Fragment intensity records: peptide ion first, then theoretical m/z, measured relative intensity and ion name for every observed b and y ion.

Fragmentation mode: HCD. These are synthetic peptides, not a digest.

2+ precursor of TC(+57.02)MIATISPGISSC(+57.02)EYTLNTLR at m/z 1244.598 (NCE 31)
175.119	29.0 [y1]
262.086	23.2 [b2]
288.203	4.5 [y2]
393.126	57.0 [b3]
503.294	10.5 [y4]
506.210	24.7 [b4]
577.247	5.9 [b5]
616.378	9.0 [y5]
678.295	10.4 [b6]
717.425	4.2 [y6]
791.379	1.3 [b7]
805.896	7.9 [y14^2+]
849.412	9.7 [y15^2+]
878.411	3.3 [b8]
880.489	2.5 [y7]
975.464	1.6 [b9]
1032.485	0.7 [b10]
1169.562	9.1 [y9]
1256.594	8.5 [y10]
1343.626	19.8 [y11]
1456.710	5.7 [y12]
1513.732	0.8 [y13]
1610.784	100.0 [y14]
1697.816	78.1 [y15]
1771.770	1.7 [b16]
1810.900	5.9 [y16]
1982.985	16.3 [y18]

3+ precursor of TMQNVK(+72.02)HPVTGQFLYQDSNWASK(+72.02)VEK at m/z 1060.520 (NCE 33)
147.113	76.1 [y1]
233.095	31.1 [b2]
276.155	42.8 [y2]
375.224	57.5 [y3]
575.340	35.9 [y4]
662.372	75.7 [y5]
733.409	100.0 [y6]
774.381	22.6 [b6]
911.440	61.8 [b7]
919.488	33.4 [y7]
1033.531	73.3 [y8]
1107.562	24.3 [b9]
1235.590	63.9 [y10]
1363.649	58.0 [y11]
1393.689	34.9 [b12]
1526.712	55.2 [y12]
1540.758	49.9 [b13]

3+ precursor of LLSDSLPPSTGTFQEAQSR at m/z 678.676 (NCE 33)
175.119	45.6 [y1]
227.175	21.5 [b2]
314.207	24.7 [b3]
390.210	8.6 [y3]
429.234	27.7 [b4]
461.247	33.2 [y4]
516.266	20.5 [b5]
590.289	51.9 [y5]
629.350	7.0 [b6]
654.813	14.9 [y12^2+]
703.339	100.0 [y13^2+]
718.348	52.3 [y6]
726.403	4.5 [b7]
865.416	29.7 [y7]
966.464	12.5 [y8]
1023.485	23.2 [y9]
1124.533	8.9 [y10]
1211.565	10.7 [y11]
1308.618	16.2 [y12]
1405.671	6.9 [y13]